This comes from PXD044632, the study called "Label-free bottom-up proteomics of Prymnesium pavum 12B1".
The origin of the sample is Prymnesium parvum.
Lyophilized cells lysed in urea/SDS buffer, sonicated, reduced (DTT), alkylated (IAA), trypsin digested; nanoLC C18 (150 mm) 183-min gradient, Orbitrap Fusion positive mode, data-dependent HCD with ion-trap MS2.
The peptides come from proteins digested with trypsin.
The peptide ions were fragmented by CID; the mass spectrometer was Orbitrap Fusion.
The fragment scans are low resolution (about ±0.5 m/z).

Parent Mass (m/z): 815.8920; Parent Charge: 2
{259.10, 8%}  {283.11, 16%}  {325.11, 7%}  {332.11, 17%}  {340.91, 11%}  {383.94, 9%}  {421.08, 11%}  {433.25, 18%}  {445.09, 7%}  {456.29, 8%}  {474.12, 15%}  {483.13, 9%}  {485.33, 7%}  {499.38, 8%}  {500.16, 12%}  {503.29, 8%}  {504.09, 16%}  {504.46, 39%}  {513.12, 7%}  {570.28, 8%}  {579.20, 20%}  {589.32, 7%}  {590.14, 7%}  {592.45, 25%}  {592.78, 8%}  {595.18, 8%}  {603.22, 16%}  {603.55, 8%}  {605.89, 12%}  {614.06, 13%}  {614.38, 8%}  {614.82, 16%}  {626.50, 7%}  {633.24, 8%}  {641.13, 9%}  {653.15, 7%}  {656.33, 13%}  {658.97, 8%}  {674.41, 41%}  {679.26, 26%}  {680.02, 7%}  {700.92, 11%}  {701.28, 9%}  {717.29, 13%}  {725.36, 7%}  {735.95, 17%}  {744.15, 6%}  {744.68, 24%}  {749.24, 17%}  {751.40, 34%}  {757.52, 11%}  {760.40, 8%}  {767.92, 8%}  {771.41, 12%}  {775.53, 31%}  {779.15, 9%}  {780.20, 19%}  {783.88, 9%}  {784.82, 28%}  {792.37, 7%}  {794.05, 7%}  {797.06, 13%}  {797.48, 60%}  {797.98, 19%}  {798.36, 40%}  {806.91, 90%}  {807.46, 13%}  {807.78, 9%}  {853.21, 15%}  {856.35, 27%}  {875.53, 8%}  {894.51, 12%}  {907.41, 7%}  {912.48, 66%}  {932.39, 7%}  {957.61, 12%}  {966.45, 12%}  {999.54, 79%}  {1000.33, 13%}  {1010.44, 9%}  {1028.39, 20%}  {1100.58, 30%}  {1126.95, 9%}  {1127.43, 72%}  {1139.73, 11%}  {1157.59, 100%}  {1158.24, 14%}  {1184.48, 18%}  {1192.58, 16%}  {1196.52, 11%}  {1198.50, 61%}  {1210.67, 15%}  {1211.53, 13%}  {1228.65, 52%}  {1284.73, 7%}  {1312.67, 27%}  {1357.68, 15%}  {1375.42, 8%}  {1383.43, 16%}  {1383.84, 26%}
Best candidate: AAMEAGTSHTAVANATK (almost certain, 99%)
Modified residues: none
Formula: C66H111N21O25S
Monoisotopic mass: 1629.7781 Da
From protein: HAD-like domain-containing protein (AB1Y20_014827, A0AB34JVD6)
Protein positions: 147-163
Protein's organism: Prymnesium parvum
Precursor neutral mass: 1629.769 Da
Annotated peaks:
433.25 → y4
456.29 → b5-H2O
474.12 → b5
503.29 → a6
504.46 → y5
513.12 → b6-H2O
603.22 → y6
614.82 → y13²⁺
674.41 → y7
701.28 → b8-H2O
775.53 → y8
806.91 → precursor-H2O²⁺
856.35 → b9
894.51 → y9-H2O
912.48 → y9
999.54 → y10
1010.44 → b11-H2O
1028.39 → b11
1100.58 → y11
1127.43 → b12
1157.59 → y12
1198.50 → b13
1210.67 → y13-H2O
1211.53 → y13-H2O+i
1228.65 → y13
1312.67 → b14
1357.68 → y14